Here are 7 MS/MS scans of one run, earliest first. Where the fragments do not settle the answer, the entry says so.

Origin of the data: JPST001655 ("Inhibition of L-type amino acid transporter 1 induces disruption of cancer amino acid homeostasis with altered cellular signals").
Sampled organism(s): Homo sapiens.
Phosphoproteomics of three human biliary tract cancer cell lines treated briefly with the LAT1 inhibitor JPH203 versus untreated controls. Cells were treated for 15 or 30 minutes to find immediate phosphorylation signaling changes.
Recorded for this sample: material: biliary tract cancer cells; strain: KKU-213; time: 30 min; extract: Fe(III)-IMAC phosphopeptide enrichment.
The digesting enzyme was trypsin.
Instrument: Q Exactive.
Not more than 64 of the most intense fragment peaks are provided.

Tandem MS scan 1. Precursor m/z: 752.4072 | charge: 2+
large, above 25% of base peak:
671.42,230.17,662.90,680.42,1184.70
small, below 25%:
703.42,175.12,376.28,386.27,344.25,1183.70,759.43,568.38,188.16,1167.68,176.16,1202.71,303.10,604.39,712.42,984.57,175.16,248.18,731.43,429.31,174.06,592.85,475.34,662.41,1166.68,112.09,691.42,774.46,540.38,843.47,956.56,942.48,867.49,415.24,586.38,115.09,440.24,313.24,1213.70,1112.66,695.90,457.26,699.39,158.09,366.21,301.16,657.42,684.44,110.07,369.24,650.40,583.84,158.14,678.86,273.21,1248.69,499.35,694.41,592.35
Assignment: [TMT6plex]-RLS[Phospho]M[Oxidation]SEVK[TMT6plex]
Est. probability: 90%
Protein match: Disks large homolog 5 (DLG5, Q8TDM6)
Neutral mass: 1502.800 Da
Marked peaks: 112.09 (imm. R-NH3), 230.17 (cleaved tag), 376.28 (y1), 386.27 (b1), 475.34 (y2), 499.35 (b2), 568.38 (b3-H3PO4), 586.38 (y3-H2O), 604.39 (y3), 691.42 (y4), 703.42 (p-H3PO4²⁺), 774.46 (y5-CH4SO)

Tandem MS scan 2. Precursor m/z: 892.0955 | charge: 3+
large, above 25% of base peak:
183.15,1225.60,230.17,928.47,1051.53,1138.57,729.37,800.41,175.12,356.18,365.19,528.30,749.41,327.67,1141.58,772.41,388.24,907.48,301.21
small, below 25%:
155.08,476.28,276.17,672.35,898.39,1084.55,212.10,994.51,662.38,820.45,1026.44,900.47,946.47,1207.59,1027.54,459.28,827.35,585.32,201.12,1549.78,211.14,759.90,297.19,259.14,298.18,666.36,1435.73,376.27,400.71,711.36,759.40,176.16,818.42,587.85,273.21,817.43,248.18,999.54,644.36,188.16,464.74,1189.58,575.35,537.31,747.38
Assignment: [TMT6plex]-ASAS[Phospho]GSGAQVGGPISSGSSASSVTVTR
Est. probability: 75%
Competing matches: [TMT6plex]-ASASGS[Phospho]GAQVGGPISSGSSASSVTVTR (15%)
Protein match: Prelamin-A/C (LMNA, P02545)
Neutral mass: 2673.265 Da
Marked peaks for the first candidate: 155.08 (int GP), 175.12 (y1), 183.15 (int PI-CO), 201.12 (int IS), 211.14 (int PI), 212.10 (int GGP), 230.17 (cleaved tag), 259.14 (y2-NH3), 273.21 (a1), 276.17 (y2), 298.18 (int PIS), 301.21 (b1), 388.24 (b2), 459.28 (b3), 476.28 (y4), 528.30 (b4-H3PO4), 575.35 (y5), 585.32 (b5-H3PO4), 662.38 (y6), 672.35 (b6-H3PO4), 729.37 (b7-H3PO4), 749.41 (y7), 800.41 (b8-H3PO4), 820.45 (y8), 827.35 (b7), 898.39 (b8), 907.48 (y9), 928.47 (b9-H3PO4), 994.51 (y10), 1026.44 (b9), 1027.54 (b10-H3PO4), 1051.53 (y11), 1084.55 (b11-H3PO4), 1138.57 (y12), 1141.58 (b12-H3PO4), 1207.59 (y13-H2O), 1225.60 (y13), 1435.73 (y15), 1549.78 (y17)

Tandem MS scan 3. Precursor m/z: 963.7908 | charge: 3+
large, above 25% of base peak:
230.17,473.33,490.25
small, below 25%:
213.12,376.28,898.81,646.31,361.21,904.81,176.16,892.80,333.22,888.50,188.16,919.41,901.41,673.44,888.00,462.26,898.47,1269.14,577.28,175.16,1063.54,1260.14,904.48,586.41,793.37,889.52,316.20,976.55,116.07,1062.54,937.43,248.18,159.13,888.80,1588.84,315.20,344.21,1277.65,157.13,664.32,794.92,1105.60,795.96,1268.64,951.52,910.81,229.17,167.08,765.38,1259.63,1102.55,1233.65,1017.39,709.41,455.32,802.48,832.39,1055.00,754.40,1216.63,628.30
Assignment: [TMT6plex]-MESS[Phospho]FGS[Phospho]PSK[TMT6plex]QESSESLPK[TMT6plex]
Est. probability: 50%
Competing matches: [TMT6plex]-MESSFGS[Phospho]PS[Phospho]K[TMT6plex]QESSESLPK[TMT6plex] (45%)
Protein match: Activating transcription factor 7-interacting protein 1 (ATF7IP, Q6VMQ6)
Neutral mass: 2888.351 Da
Marked peaks for the first candidate: 230.17 (cleaved tag), 333.22 (a1), 361.21 (b1), 376.28 (y1), 455.32 (y2-H2O), 462.26 (a2), 473.33 (y2), 490.25 (b2), 577.28 (b3), 586.41 (y3), 646.31 (b4-H3PO4), 673.44 (y4), 793.37 (b5-H3PO4), 795.96 (y10²⁺), 802.48 (y5), 888.00 (y12²⁺), 888.50 (y12²⁺ iso1), 889.52 (y6), 976.55 (y7), 1017.39 (b7-H3PO4), 1105.60 (y8), 1216.63 (y9-NH3), 1233.65 (y9)

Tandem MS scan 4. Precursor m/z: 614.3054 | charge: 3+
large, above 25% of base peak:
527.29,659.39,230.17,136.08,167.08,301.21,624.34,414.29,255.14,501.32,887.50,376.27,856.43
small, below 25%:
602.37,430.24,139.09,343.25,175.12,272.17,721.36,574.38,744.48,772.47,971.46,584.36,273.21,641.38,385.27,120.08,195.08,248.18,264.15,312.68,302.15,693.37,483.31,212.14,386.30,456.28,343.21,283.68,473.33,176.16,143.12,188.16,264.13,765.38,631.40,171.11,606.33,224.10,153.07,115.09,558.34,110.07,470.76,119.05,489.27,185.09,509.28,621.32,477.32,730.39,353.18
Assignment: [TMT6plex]-ALSTGLDYS[Phospho]PPSAPR
Est. probability: 99%
Protein match: Ataxin-1 (ATXN1, P54253)
Neutral mass: 1839.894 Da
Marked peaks: 136.08 (imm. Y), 143.12 (int GL-CO), 167.08 (int PS-H2O), 171.11 (int GL), 175.12 (y1), 185.09 (int PS), 230.17 (cleaved tag), 255.14 (y2-NH3), 264.15 (y5²⁺), 272.17 (y2), 273.21 (a1), 301.21 (b1), 312.68 (y6²⁺), 343.21 (y3), 353.18 (int PPSA), 386.30 (a2), 414.29 (b2), 430.24 (y4), 473.33 (a3), 483.31 (b3-H2O), 501.32 (b3), 509.28 (y5-H2O), 527.29 (y5), 574.38 (a4), 584.36 (b4-H2O), 602.37 (b4), 606.33 (y6-H2O), 624.34 (y6), 631.40 (a5), 641.38 (b5-H2O), 659.39 (b5), 693.37 (y7-H3PO4), 744.48 (a6), 772.47 (b6), 856.43 (y8-H3PO4), 887.50 (b7), 971.46 (y9-H3PO4)

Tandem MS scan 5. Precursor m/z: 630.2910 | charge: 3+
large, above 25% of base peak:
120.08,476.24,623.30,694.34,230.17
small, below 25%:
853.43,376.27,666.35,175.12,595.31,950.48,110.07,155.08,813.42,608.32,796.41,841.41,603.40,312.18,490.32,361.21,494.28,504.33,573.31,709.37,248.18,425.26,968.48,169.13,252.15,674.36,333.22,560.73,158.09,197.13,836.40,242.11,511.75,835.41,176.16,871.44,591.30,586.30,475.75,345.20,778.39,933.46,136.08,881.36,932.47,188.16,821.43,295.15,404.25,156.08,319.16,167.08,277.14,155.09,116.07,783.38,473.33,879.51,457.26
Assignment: [TMT6plex]-MDFAFPGSTNS[Phospho]LHR
Est. probability: 98%
Protein match: Integrin beta-4 (ITGB4, P16144)
Neutral mass: 1887.851 Da
Marked peaks: 110.07 (imm. H), 120.08 (imm. F), 155.08 (int PG), 158.09 (y1-NH3), 175.12 (y1), 230.17 (cleaved tag), 242.11 (int PGS), 295.15 (y2-NH3), 312.18 (y2), 333.22 (a1), 361.21 (b1), 425.26 (y3), 475.75 (y9-H3PO4²⁺), 476.24 (b2), 494.28 (y4-H3PO4), 595.31 (a3), 608.32 (y5-H3PO4), 623.30 (b3), 666.35 (a4), 694.34 (b4), 709.37 (y6-H3PO4), 796.41 (y7-H3PO4), 813.42 (a5), 841.41 (b5), 853.43 (y8-H3PO4), 950.48 (y9-H3PO4)

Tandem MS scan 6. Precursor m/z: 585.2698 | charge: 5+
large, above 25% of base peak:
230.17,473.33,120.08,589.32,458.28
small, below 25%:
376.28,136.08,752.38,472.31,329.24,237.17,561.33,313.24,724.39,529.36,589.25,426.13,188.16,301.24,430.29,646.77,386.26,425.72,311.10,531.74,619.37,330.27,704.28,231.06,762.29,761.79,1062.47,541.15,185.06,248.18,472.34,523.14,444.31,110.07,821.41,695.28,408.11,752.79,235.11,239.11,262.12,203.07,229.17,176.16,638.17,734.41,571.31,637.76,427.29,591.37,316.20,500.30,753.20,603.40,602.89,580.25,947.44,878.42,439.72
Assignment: [TMT6plex]-VEMYS[Phospho]GS[Phospho]DDDDDFNK[TMT6plex]LPK[TMT6plex]
Est. probability: 99%
Protein match: Eukaryotic translation initiation factor 5B (EIF5B, O60841)
Neutral mass: 2921.313 Da
Marked peaks: 120.08 (imm. F), 136.08 (imm. Y), 203.07 (int DD-CO), 230.17 (cleaved tag), 231.06 (int DD), 237.17 (y2²⁺), 262.12 (int FN), 301.24 (a1), 329.24 (b1), 376.28 (y1), 430.29 (a2), 444.31 (int NK[TMT6plex]-CO), 458.28 (b2), 472.31 (int NK[TMT6plex]), 472.34 (y4²⁺), 473.33 (y2), 529.36 (y5²⁺), 561.33 (a3), 571.31 (b3-H2O), 589.32 (b3), 602.89 (y6²⁺), 603.40 (y6²⁺ iso1), 619.37 (int FNK[TMT6plex]), 724.39 (a4), 734.41 (int DFNK[TMT6plex]), 752.38 (b4), 821.41 (b5-H3PO4), 878.42 (b6-H3PO4)

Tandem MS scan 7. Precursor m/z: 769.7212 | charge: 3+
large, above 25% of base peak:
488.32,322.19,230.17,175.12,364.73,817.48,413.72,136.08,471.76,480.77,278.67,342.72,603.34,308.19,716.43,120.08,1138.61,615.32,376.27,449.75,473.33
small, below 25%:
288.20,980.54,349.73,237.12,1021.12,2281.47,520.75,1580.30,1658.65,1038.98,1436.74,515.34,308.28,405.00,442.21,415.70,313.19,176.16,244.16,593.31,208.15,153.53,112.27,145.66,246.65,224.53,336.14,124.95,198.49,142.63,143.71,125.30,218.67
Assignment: [TMT6plex]-RTS[Phospho]SIADEGTYTLDSILR
Est. probability: 85%
Competing matches: [TMT6plex]-RTSS[Phospho]IADEGTYTLDSILR (5%)
Protein match: Unconventional myosin-Va (MYO5A, Q9Y4I1)
Neutral mass: 2306.142 Da
Marked peaks for the first candidate: 136.08 (imm. Y), 175.12 (y1), 230.17 (cleaved tag), 244.16 (b2²⁺), 278.67 (b3-H3PO4²⁺), 288.20 (y2), 322.19 (b4-H3PO4²⁺), 471.76 (b7-H3PO4²⁺), 488.32 (y4), 520.75 (b7²⁺), 603.34 (y5), 615.32 (b10-H3PO4²⁺), 716.43 (y6), 817.48 (y7), 980.54 (y8), 1138.61 (y10)